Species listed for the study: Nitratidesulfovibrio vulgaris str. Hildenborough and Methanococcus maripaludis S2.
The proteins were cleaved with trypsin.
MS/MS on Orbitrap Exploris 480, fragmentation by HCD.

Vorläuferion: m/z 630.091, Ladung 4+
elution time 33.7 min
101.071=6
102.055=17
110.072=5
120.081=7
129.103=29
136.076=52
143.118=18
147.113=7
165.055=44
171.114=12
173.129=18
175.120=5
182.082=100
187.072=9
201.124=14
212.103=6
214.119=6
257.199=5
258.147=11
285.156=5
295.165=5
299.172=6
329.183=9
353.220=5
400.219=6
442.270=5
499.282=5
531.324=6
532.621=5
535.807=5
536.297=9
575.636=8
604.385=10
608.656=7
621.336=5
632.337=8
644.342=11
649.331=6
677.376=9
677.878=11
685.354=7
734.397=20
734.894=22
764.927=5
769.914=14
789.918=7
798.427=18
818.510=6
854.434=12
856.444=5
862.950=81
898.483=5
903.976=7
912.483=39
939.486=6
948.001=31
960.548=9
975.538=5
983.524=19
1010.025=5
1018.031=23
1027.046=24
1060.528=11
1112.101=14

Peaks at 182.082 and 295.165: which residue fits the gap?
A gap of 113.083 fits leucine or isoleucine (L/I), residue mass 113.084.

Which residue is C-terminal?
Tyrosine (Y)

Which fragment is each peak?
182.08 (y1 +Y), 295.17 (y2 +I), 257.20 (b2 +KK), 129.10 (b2++), 604.39 (b5 +AYI), 353.22 (b6++ +T), 818.51 (b7 +L), 531.32 (b9++ +KD), 677.38 (b11++ +EY), 734.40 (b12++ +N), 769.91 (b13++ +A), 798.43 (b14++ +G), 532.62 (b14+++), 862.95 (b15++ +E), 575.64 (b15+++), 912.48 (b16++ +V), 608.66 (b16+++), 948.00 (b17++ +A), 632.34 (b17+++), 983.52 (b18++ +A), 1027.05 (b19++ +S), 1112.10 (b21++ +LG), 789.92 (b14-NH3++), 854.43 (b15-NH3++), 903.98 (b16-NH3++), 939.49 (b17-NH3++), 1018.03 (b19-H2O++), 143.12 (internal VA-CO), 171.11 (internal VA), 173.13 (internal SL-CO), 187.07 (internal GE), 201.12 (internal SL), 258.15 (internal SLG), 329.18 (internal VAAS), 102.06 (imm. E), 136.08 (imm. Y), 677.88 (b11++ isotope), 734.89 (b12++ isotope)

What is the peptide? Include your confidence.
KKAYITLKDEYNAGEVAASLGIY - 99%

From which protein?
Large ribosomal subunit protein uL23 (rpl23, Q6LX09, Methanococcus maripaludis), residues 64 to 86.

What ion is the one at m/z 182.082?
Ion: y1. m/z: 182.082. Corresponds to the last residue (Y), charge 1+.